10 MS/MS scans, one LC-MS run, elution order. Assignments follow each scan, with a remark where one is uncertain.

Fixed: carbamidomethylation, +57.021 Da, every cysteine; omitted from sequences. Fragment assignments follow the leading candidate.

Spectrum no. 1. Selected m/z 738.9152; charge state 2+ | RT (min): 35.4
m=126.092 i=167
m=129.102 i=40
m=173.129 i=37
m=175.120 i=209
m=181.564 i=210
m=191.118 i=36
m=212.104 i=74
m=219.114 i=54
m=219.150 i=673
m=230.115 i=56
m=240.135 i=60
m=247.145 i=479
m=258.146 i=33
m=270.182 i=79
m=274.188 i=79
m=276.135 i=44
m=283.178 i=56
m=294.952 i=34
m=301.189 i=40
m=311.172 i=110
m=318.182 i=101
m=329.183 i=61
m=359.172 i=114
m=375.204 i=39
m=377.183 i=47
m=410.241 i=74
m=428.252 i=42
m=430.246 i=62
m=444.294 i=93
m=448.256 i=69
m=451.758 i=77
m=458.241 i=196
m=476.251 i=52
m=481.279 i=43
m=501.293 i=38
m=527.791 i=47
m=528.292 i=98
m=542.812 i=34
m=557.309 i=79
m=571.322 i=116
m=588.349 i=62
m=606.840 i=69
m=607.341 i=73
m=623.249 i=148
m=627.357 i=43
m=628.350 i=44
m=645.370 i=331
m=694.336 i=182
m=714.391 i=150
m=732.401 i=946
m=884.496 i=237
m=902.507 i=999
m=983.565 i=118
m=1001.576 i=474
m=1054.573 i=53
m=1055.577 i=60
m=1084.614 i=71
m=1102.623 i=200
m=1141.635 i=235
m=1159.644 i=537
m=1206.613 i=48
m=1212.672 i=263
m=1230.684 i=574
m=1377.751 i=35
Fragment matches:
- y(1), 175.120
- y(2), 274.188
- y(7), 902.507
- y(7)++, 451.758
- y(8), 1001.576
- y(8)++, 501.293
- y(9), 1102.623
- y(10), 1159.644
- y(11), 1230.684
- y(12), 1377.751
- b(2), 247.145
- b(3), 318.182
- b(4), 375.204
- b(5), 476.251
- y(7)-H2O, 884.496
- y(8)-H2O, 983.565
- y(9)-H2O, 1084.614
- y(9)-H2O++, 542.812
- y(10)-H2O, 1141.635
- y(10)-H2O++, 571.322
- y(11)-H2O, 1212.672
- y(11)-H2O++, 606.840
- b(5)-H2O, 458.241
- b(6)-H2O, 557.309
- a(2), 219.150
- a(5), 448.256
- internal-FA-CO, 191.118
- internal-AGT-H2O, 212.104
- internal-FA, 219.114
- internal-AGT, 230.115
- internal-GTV-H2O, 240.135
- internal-GTV, 258.146
- internal-FAG, 276.135
- internal-AGTV, 329.183
- internal-FAGT, 377.183
- y(11)-H2O++ isotope, 607.341
Sequence: VFAGTVKSGQK(succ)VR (fair); alternatively VFAGTVK(succ)SGQKVR (speculative)
The site of the modification is ambiguous.

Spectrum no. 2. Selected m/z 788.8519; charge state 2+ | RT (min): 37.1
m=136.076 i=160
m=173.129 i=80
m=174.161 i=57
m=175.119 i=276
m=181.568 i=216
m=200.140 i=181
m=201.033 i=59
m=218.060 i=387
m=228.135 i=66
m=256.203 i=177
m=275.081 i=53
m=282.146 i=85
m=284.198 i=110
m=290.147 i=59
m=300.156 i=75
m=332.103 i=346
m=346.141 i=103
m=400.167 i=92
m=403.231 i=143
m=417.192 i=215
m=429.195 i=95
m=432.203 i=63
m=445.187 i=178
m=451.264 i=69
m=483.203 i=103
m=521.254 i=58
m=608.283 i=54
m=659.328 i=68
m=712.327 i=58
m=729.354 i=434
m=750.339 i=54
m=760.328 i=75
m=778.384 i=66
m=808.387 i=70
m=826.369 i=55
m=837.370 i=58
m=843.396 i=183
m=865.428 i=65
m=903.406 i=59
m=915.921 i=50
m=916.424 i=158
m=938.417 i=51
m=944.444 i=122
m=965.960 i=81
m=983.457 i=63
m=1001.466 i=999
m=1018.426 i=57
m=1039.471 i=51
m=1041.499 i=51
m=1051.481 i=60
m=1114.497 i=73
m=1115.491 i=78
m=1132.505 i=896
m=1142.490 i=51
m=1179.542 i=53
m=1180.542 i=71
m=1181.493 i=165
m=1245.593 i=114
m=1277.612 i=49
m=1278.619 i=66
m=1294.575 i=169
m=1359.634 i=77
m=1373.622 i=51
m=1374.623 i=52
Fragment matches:
- y(1), 175.119
- y(2), 290.147
- y(3), 403.231
- y(6), 729.354
- y(7), 843.396
- y(8), 944.444
- y(9), 1001.466
- y(10), 1132.505
- y(11), 1245.593
- y(12), 1359.634
- b(2), 218.060
- b(3), 332.103
- b(4), 445.187
- y(6)-NH3, 712.327
- y(7)-NH3, 826.369
- y(9)-H2O, 983.457
- y(10)-H2O, 1114.497
- y(10)-NH3, 1115.491
- a(4), 417.192
- internal-NI-CO, 200.140
- internal-NI, 228.135
- internal-CN, 275.081
Sequence: GCNIMGTNPNDIDR (firm)
Mods: only the fixed ones
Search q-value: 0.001

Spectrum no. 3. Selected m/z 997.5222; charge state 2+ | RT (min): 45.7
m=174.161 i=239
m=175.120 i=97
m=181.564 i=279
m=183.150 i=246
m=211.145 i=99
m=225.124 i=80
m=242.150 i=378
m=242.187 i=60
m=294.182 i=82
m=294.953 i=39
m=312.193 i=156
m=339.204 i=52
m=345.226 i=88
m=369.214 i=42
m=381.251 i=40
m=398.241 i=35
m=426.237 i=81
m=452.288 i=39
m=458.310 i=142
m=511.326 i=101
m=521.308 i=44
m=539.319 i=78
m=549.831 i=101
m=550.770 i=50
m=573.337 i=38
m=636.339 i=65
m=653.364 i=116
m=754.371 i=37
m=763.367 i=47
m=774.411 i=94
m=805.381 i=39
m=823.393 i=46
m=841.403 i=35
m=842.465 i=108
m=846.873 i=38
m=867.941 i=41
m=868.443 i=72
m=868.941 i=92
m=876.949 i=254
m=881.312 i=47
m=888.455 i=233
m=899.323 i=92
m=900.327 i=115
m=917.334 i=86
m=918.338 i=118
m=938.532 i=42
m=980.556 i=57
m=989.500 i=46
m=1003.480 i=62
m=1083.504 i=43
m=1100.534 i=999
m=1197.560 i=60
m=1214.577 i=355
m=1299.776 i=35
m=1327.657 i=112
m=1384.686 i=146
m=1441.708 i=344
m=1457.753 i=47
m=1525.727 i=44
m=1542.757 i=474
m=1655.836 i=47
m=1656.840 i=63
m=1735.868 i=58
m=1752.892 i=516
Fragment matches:
- y(1), 175.120
- y(2), 345.226
- y(3), 458.310
- y(4), 573.337
- y(6), 774.411
- y(7), 888.455
- y(8), 1003.480
- y(9), 1100.534
- y(9)++, 550.770
- y(10), 1214.577
- y(11), 1327.657
- y(12), 1384.686
- y(13), 1441.708
- y(14), 1542.757
- y(15), 1655.836
- y(16), 1752.892
- y(16)++, 876.949
- b(2), 242.150
- b(3), 339.204
- b(4), 452.288
- y(9)-NH3, 1083.504
- y(10)-NH3, 1197.560
- y(14)-NH3, 1525.727
- y(14)-NH3++, 763.367
- y(16)-NH3, 1735.868
- y(16)-H2O++, 867.941
- y(16)-NH3++, 868.443
- b(2)-NH3, 225.124
- internal-PI-CO, 183.150
- internal-PI, 211.145
- internal-PIT-H2O, 294.182
- internal-PIT, 312.193
- internal-PITG, 369.214
- internal-K(ac)PI, 381.251
- internal-PITGG, 426.237
- internal-PITGGL, 539.319
- y(16)-NH3++ isotope, 868.941
- y(15) isotope, 1656.840
Sequence: AK(ac)PITGGLNPDNSNDIK(ac)R (good)
Mods: acetylation on K2 and acetylation on K17
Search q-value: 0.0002

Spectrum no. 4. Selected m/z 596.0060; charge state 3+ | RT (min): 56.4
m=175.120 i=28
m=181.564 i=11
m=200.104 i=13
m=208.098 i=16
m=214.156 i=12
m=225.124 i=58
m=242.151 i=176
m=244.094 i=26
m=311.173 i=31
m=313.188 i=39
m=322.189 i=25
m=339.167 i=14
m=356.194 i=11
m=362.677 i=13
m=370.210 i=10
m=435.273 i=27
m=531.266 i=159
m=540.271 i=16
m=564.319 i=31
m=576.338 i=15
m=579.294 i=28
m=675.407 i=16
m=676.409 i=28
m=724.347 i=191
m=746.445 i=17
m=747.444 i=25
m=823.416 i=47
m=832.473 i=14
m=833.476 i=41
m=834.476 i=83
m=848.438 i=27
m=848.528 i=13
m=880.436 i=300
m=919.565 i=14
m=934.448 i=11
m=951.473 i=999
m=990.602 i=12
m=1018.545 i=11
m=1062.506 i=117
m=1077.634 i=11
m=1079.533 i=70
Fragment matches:
- y(7), 848.438
- y(8), 1018.545
- b(3)-H2O, 311.173
Sequence: QTVAVGVIK(ac)SVDKTEK(ac) (speculative); alternatively QTVAVGVIKSVDK(ac)TEK(ac) (speculative)
The site of the modification is ambiguous.

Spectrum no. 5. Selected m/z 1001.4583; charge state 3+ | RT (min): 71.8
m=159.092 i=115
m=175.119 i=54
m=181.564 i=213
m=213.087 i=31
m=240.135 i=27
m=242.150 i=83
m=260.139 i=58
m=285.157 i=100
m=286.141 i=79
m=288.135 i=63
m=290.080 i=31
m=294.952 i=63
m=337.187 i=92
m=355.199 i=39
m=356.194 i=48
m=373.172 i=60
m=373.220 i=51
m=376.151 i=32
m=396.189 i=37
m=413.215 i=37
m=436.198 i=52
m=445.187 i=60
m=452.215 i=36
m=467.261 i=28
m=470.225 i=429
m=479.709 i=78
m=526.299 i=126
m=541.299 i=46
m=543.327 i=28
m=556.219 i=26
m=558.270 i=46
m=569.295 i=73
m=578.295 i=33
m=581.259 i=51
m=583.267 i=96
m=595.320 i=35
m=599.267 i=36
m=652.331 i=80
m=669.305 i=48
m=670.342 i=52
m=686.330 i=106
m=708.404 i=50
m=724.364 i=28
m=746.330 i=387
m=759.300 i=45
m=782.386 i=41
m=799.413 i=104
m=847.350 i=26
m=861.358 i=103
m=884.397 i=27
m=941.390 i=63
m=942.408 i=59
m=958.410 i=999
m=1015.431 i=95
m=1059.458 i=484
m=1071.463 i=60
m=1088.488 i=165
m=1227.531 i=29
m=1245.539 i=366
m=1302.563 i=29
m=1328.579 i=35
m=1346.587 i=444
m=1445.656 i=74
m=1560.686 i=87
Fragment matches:
- y(1), 175.119
- y(3), 436.198
- y(4), 583.267
- y(5), 746.330
- y(6), 861.358
- y(7), 958.410
- y(7)++, 479.709
- y(8), 1059.458
- y(9), 1245.539
- y(10), 1346.587
- y(11), 1445.656
- y(12), 1560.686
- b(2), 242.150
- b(3), 356.194
- b(4), 526.299
- b(5), 686.330
- b(6), 799.413
- b(8), 1088.488
- y(7)-NH3, 941.390
- y(9)-H2O, 1227.531
- y(10)-H2O, 1328.579
- b(5)-NH3, 669.305
- b(6)-NH3, 782.386
- b(8)-NH3, 1071.463
- internal-PD, 213.087
- internal-TW-CO, 260.139
- internal-NK(ac), 285.157
- internal-K(ac)D, 286.141
- internal-TW, 288.135
- internal-CE, 290.080
- internal-PSK(ac)-H2O, 337.187
- internal-PSK(ac), 355.199
- internal-SK(ac)D, 373.172
- internal-PDY, 376.151
- internal-QNK(ac), 413.215
- internal-NK(ac)C, 445.187
- internal-PSK(ac)D, 470.225
- internal-NK(ac)CI, 558.270
- internal-PSK(ac)DV, 569.295
- internal-PSK(ac)DVT, 670.342
- immonium W, 159.092
Sequence: LQNK(ac)CICEPSK(ac)DVTWTPDYFCTR (good)
Mods: acetylation on K4 and acetylation on K11
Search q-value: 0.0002

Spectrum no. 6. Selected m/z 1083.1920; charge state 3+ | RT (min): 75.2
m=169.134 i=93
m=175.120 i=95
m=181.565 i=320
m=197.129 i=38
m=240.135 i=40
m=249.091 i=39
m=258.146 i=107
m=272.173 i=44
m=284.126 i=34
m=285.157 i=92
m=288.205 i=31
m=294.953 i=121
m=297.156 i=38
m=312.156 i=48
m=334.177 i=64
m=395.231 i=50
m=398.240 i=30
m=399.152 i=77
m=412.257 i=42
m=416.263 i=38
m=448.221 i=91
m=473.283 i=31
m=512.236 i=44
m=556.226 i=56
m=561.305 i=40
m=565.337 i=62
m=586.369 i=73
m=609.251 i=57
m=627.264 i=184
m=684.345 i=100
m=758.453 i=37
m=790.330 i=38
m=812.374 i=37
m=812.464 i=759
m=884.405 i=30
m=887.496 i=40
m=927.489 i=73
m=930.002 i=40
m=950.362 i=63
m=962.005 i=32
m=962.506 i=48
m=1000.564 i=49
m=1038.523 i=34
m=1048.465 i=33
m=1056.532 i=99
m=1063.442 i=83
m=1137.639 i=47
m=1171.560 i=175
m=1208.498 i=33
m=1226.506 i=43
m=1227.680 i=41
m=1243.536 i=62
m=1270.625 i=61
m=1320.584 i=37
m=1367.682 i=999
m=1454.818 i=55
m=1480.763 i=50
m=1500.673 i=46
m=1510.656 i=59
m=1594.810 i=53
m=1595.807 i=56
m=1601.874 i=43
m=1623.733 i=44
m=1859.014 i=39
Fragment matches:
- y(1), 175.120
- y(2), 288.205
- y(3), 416.263
- y(4), 586.369
- y(6), 812.464
- y(7), 927.489
- y(8), 1056.532
- y(9), 1171.560
- y(10), 1270.625
- y(11), 1367.682
- y(11)++, 684.345
- y(12), 1480.763
- y(13), 1594.810
- b(2), 258.146
- b(8), 884.405
- b(11), 1320.584
- y(8)-H2O, 1038.523
- b(2)-H2O, 240.135
- internal-PV-CO, 169.134
- internal-PV, 197.129
- internal-PGE, 284.126
- internal-K(ac)N, 285.157
- internal-PVD, 312.156
- internal-YK(ac), 334.177
- internal-K(ac)NI, 398.240
- internal-PGED, 399.152
- internal-K(ac)QI, 412.257
- internal-YK(ac)N, 448.221
- internal-DPEK(ac), 512.236
- internal-PVDED, 556.226
- internal-IYK(ac)N, 561.305
- internal-PGEDLD, 627.264
- y(13) isotope, 1595.807
Sequence: SK(ac)PGEDLDYCIYK(ac)NIPVDEDPEK(ac)QIR (good)
Mods: acetylation on K2, acetylation on K13 and acetylation on K23
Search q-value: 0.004

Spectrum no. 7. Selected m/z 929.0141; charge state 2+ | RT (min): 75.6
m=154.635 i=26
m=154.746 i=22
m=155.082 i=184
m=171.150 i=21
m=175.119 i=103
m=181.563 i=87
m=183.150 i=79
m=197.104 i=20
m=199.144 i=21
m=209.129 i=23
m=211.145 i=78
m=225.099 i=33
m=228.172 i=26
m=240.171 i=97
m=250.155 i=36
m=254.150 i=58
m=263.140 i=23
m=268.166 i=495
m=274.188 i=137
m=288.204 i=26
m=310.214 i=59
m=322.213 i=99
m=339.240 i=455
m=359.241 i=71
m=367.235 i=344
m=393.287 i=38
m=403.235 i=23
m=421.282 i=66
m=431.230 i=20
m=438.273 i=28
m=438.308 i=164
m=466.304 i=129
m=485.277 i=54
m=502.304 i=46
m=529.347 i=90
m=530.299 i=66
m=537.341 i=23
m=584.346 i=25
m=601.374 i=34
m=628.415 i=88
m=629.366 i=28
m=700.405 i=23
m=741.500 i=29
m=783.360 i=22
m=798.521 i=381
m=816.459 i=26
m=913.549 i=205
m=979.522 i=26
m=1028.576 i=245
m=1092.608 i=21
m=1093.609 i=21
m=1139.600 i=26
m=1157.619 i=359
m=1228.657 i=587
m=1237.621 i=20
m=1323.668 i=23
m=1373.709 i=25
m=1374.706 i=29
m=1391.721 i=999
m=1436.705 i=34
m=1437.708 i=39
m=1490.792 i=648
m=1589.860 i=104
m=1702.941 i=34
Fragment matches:
- y(1), 175.119
- y(2), 288.204
- y(3), 359.241
- y(8), 913.549
- y(9), 1028.576
- y(10), 1157.619
- y(11), 1228.657
- y(12), 1391.721
- y(13), 1490.792
- y(14), 1589.860
- y(15), 1702.941
- b(2), 155.082
- b(3), 268.166
- b(4), 367.235
- b(5), 466.304
- b(6), 629.366
- b(7), 700.405
- y(10)-H2O, 1139.600
- y(12)-H2O, 1373.709
- y(12)-NH3, 1374.706
- b(3)-H2O, 250.155
- a(3), 240.171
- a(4), 339.240
- a(5), 438.308
- a(6), 601.374
- internal-VV-CO, 171.150
- internal-PL-CO, 183.150
- internal-VV, 199.144
- internal-PL, 211.145
- internal-VY, 263.140
- internal-PLV, 310.214
Sequence: GPLVVYAEDNGIVK(carb)ALR (good)
Mods: carbamylation on K14
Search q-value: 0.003

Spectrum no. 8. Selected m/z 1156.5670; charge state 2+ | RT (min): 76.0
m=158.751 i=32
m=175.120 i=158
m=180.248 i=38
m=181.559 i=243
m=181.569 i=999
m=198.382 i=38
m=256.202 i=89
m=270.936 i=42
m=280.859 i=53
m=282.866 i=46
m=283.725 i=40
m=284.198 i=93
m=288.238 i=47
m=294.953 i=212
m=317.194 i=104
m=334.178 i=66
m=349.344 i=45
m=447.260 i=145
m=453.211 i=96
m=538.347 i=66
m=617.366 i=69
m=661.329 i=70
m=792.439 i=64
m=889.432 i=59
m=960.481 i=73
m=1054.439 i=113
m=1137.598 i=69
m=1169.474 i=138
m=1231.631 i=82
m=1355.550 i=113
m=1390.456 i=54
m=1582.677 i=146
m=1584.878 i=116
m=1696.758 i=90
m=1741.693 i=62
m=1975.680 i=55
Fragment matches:
- y(1), 175.120
- y(3), 453.211
- y(9), 1054.439
- y(10), 1169.474
- y(11), 1355.550
- y(13), 1582.677
- b(2), 284.198
- b(3), 447.260
- b(4), 617.366
- a(2), 256.202
Sequence: K(ac)LYK(ac)INLWDTAGQEDYDR (good)
Mods: acetylation on K1 and acetylation on K4
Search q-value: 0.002

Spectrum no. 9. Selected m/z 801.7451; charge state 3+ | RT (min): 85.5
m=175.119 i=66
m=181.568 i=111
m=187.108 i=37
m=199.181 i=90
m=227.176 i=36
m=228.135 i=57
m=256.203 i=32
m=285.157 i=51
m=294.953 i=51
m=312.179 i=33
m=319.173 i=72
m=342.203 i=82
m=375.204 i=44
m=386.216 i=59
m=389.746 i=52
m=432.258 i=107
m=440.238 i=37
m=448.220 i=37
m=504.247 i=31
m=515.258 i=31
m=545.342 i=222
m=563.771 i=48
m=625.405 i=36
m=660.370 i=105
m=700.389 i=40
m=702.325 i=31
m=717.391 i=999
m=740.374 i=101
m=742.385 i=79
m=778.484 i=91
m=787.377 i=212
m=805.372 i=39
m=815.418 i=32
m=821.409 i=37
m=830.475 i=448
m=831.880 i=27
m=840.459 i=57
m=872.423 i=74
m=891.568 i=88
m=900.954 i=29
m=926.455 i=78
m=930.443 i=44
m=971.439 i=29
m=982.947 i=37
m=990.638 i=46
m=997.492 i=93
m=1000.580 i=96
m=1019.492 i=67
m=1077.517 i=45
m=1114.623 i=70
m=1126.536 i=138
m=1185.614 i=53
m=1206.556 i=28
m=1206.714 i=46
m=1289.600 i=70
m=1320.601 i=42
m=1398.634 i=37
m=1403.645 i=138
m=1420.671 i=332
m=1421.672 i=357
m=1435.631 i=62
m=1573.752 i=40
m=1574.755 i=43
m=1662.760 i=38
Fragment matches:
- y(1), 175.119
- y(3), 319.173
- y(4), 432.258
- y(5), 545.342
- y(6), 660.370
- y(7), 717.391
- y(8), 830.475
- y(9), 1000.580
- y(10), 1114.623
- y(15)++, 900.954
- b(2), 228.135
- b(3), 375.204
- b(4), 504.247
- b(6), 740.374
- b(7), 926.455
- b(8), 997.492
- b(9), 1126.536
- b(9)++, 563.771
- b(10), 1289.600
- b(11), 1403.645
- b(11)++, 702.325
- b(12), 1573.752
- b(12)++, 787.377
- b(14)++, 872.423
- internal-IL-CO, 199.181
- internal-IL, 227.176
- internal-NK(ac), 285.157
- internal-DIL, 342.203
- internal-YNK(ac), 448.220
- b(12) isotope, 1574.755
Sequence: K(ac)GFEVHWAEYNK(ac)IGDILSGR (good)
Mods: acetylation on K1 and acetylation on K12
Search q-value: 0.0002

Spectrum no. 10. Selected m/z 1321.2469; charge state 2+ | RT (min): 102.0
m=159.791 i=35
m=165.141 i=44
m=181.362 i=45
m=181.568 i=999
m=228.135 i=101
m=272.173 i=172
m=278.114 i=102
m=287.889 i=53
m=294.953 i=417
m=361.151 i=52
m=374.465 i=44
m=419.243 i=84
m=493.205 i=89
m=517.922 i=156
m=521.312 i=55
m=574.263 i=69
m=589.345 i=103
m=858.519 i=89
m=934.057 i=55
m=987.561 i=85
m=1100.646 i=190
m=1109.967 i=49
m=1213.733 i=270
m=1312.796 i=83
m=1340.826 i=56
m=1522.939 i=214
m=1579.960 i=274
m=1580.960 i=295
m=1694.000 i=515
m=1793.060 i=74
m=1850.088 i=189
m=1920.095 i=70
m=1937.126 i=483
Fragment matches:
- y(2), 272.173
- y(3), 419.243
- y(4), 589.345
- y(6), 858.519
- y(7), 987.561
- y(8), 1100.646
- y(9), 1213.733
- y(10), 1312.796
- y(12), 1522.939
- y(13), 1579.960
- y(14), 1694.000
- y(15), 1793.060
- y(16), 1850.088
- y(17), 1937.126
- b(2), 228.135
- y(17)-NH3, 1920.095
- internal-NY, 278.114
- internal-NYNT, 493.205
- y(13) isotope, 1580.960
Sequence: LNYNTVSGVNGPLVILEK(ac)VK(ac)FPR (good)
Mods: acetylation on K18 and acetylation on K20
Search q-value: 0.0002

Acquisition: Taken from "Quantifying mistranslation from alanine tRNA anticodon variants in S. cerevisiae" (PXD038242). This one is from Saccharomyces cerevisiae. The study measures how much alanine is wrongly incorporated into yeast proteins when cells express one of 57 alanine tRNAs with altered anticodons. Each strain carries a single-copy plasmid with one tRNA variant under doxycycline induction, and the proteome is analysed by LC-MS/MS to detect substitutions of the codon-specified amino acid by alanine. Experimental condition: material: cells; medium: medium lacking leucine and uracil. Digestion of the proteins employed trypsin. Measured on Orbitrap Eclipse (HCD).